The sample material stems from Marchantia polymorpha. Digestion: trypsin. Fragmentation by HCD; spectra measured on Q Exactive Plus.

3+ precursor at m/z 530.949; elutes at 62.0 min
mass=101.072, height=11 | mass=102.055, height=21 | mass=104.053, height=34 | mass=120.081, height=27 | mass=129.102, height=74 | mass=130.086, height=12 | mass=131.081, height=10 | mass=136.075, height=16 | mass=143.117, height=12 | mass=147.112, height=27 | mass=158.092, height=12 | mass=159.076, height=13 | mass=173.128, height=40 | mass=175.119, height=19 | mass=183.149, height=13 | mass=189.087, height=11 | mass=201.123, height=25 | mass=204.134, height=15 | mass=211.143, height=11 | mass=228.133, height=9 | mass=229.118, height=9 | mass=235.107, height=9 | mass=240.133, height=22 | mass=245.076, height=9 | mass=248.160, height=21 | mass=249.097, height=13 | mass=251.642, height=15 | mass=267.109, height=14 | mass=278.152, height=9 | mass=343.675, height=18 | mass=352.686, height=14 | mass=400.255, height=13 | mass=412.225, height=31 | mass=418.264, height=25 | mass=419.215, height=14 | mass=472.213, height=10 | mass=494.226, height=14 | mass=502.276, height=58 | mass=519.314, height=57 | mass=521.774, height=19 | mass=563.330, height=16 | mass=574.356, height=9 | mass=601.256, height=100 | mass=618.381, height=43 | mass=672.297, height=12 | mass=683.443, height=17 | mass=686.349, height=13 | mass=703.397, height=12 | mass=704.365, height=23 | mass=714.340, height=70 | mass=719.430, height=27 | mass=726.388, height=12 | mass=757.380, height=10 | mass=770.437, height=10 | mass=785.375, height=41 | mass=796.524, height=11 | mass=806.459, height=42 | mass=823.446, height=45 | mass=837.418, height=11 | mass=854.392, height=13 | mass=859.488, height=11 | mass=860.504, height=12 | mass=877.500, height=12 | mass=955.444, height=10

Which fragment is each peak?
102.055 is a1 | 129.102 is y1-H2O | 130.086 is y1-NH3 | 131.081 is internal AS-CO | 147.112 is y1 | 159.076 is internal AS | 189.087 is internal ST | 201.123 is y4-NH3^2+ | 248.160 is y2 | 400.255 is y4-H2O | 418.264 is y4 | 472.213 is b4 | 519.314 is y5 | 601.256 is b5 | 618.381 is y6 | 686.349 is a6 | 714.340 is b6 | 719.430 is y7 | 757.380 is a7 | 785.375 is b7 | 806.459 is y8 | 854.392 is b8-H2O | 859.488 is y9-H2O | 877.500 is y9 | 955.444 is b9-H2O

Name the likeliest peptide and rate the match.
ERGEELASTVTGLTK
Estimated probability: 0.99

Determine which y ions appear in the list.
y1, y2, y4, y5, y6, y7, y8 and y9.